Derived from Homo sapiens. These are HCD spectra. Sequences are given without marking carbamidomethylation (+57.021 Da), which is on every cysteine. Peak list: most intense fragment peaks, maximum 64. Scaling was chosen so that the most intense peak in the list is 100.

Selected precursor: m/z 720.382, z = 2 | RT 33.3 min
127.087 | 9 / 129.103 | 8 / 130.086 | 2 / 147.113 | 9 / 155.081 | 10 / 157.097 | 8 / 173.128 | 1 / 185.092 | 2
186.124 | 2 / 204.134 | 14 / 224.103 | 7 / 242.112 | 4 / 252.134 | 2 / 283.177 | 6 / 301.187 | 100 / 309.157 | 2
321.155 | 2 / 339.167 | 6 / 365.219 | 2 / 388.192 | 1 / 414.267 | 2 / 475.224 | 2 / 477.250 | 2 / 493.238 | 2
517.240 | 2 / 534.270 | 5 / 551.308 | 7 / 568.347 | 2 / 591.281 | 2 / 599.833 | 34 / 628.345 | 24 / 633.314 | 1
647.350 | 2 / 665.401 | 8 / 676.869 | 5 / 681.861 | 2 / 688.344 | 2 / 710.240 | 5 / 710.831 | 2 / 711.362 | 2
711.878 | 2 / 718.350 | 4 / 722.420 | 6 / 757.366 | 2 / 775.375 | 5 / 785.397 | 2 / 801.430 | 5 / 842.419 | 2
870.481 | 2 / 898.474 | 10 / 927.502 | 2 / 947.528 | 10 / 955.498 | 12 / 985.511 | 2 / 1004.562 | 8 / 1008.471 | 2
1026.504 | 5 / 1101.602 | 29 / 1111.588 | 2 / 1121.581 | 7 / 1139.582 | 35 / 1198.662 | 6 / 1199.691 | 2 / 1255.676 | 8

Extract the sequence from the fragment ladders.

The neutral mass of the precursor (m/z 720.382, 2+) is 1438.749 Da.

y ladder (C-terminus first), start = water + proton (19.018):
y1 147.113: +128.095 = K
y2 204.134: +57.021 = G
y3 301.187: +97.053 = P
y4 414.267: +113.080 = L/I
y6 568.347: +154.080 = a gap (could be G + P, in either order)
y7 665.401: +97.054 = P
y8 722.420: +57.019 = G
y10 947.528: +225.108 = a gap (could be P + Q, in either order)
y11 1004.562: +57.034 = G
y12 1101.602: +97.040 = P
y13 1198.662: +97.060 = P
y14 1255.676: +57.014 = G
Spacing between the final y ion and MH+: 184.08 = a gap (could be P + S, in either order)

Stepping through the b ions from the N-terminus, beginning from a proton (1.007):
b2 185.092: +184.085 = a gap (could be P + S, in either order)
b3 242.112: +57.020 = G
b4 339.167: +97.055 = P
b6 493.238: +154.071 = a gap (could be G + P, in either order)
b8 718.350: +225.112 = a gap (could be P + Q, in either order)
b9 775.375: +57.025 = G
b 1026.504: +251.129 = a stretch of undetermined residues
b 1139.582: +113.078 = L/I
What is left from the last b ion to MH+ less water: 282.16 = a stretch of undetermined residues

Partial sequence: <gap 184.085>GPPG<gap 225.112>GP<gap 154.080>LPGK. Any L could be I.

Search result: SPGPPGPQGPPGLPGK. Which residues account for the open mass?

184.085 Da is SP, whose residues add up to 184.085.
225.112 Da is PQ, whose residues add up to 225.111.
154.080 Da is PG, whose residues add up to 154.074.
The peptide's calculated mass is 1438.757 Da.

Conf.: 90%
Assignments: 127.087 is int. PG-CO | 129.103 is y1-H2O | 130.086 is y1-NH3 | 147.113 is y1 | 155.081 is int. PG | 157.097 is a2 | 185.092 is b2 | 186.124 is y2-H2O | 204.134 is y2 | 224.103 is b3-H2O | 242.112 is b3 | 252.134 is int. PGP | 283.177 is y3-H2O | 301.187 is y3 | 309.157 is int. GPPG | 321.155 is b4-H2O | 339.167 is b4 | 365.219 is int. PPGL | 414.267 is y4 | 475.224 is b6-H2O | 493.238 is b6 | 534.270 is int. PPGPQG | 551.308 is y12 2+ | 568.347 is y6 | 599.833 is y13 2+ | 628.345 is y14 2+ | 665.401 is y7 | 676.869 is y15 2+ | 711.878 is precursor-NH3 2+ | 718.350 is b8 | 722.420 is y8 | 757.366 is b9-H2O | 775.375 is b9 | 947.528 is y10 | 1004.562 is y11 | 1026.504 is b12 | 1101.602 is y12 | 1111.588 is a13 | 1121.581 is b13-H2O | 1139.582 is b13 | 1198.662 is y13 | 1255.676 is y14